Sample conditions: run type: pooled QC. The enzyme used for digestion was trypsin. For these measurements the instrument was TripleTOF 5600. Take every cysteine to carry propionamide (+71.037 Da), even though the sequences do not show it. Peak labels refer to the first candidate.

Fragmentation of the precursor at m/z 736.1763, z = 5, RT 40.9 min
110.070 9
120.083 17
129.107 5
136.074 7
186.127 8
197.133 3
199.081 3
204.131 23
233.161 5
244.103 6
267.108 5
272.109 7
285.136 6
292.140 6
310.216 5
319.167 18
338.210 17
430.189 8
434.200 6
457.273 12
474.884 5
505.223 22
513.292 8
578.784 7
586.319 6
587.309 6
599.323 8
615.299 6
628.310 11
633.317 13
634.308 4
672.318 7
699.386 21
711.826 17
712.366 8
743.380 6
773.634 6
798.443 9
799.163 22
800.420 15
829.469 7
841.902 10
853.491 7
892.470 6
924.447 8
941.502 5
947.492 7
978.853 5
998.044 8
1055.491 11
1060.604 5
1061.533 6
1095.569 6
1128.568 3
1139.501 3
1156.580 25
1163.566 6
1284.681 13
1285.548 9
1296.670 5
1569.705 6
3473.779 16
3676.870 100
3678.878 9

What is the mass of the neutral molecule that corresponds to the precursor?
That works out to 3675.845 Da: (m/z − 1.00728) × 5.

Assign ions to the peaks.
y_2 = 204.131, y_3 = 319.167, y_5 = 505.223, y_6 = 633.317, y_8 = 924.447, y_9 = 1055.491, y_11 = 1285.548, y_12(2+) = 711.826, y_12(3+) = 474.884, y_13 = 1569.705, y_14(2+) = 841.902, y_19(2+) = 1061.533, b_3 = 338.210, b_5 = 586.319, b_10 = 1156.580, b_11 = 1284.681, b_17(2+) = 941.502, b_18(2+) = 998.044, b_30 = 3473.779, y_6-H2O = 615.299, y_7-H2O = 743.380, y_10-NH3 = 1139.501, a_3 = 310.216, prec = 3676.870, int. HE = 267.108, int. PC = 272.109, int. FH = 285.136, imm(H) = 110.070, imm(F) = 120.083, imm(Y) = 136.074

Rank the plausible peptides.
[-17.0265]-QLLFTADDRIKPCIGGVILFHETMYQKADDGK
Probability: 99%

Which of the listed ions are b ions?
b3, b5, b10, b11, b17, b18 and b30.